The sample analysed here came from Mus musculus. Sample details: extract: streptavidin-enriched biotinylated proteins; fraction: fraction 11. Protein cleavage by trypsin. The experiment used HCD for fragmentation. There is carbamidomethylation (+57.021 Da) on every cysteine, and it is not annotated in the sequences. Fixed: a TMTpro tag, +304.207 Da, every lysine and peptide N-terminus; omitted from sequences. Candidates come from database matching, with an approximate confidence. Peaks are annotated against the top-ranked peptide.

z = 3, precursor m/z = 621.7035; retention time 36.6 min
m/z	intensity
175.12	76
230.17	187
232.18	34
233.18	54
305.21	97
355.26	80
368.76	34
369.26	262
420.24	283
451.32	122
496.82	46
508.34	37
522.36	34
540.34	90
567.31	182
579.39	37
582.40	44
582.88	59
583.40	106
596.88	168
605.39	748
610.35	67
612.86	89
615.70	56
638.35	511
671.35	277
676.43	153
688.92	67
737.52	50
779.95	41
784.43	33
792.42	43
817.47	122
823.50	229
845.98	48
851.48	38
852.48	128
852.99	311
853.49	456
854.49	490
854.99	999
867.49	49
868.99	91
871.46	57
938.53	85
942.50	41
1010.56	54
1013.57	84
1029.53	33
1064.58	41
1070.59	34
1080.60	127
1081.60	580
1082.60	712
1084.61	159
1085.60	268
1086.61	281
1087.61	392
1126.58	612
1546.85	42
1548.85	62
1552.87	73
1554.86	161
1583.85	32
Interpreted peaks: 175.12 [y1] | 305.21 [intact tag] | 369.26 [b1²⁺] | 496.82 [b4²⁺] | 540.34 [b5²⁺] | 596.88 [b6²⁺] | 615.70 [p-H2O³⁺] | 671.35 [y7] | 688.92 [b8²⁺] | 737.52 [b1] | 784.43 [y8] | 871.46 [y9] | 942.50 [y10] | 1029.53 [y11] | 1126.58 [y12]
Interpretation: KPSASLPSPSGAR
ID confidence: high
Formula: C69[13C]14H141N19[15N]4O24; Matched intensity: 18%; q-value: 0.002; Organism: Mus musculus; Measured neutral mass: 1862.089 Da; Order not fixed by the main ion series: P7-S8, P9-A12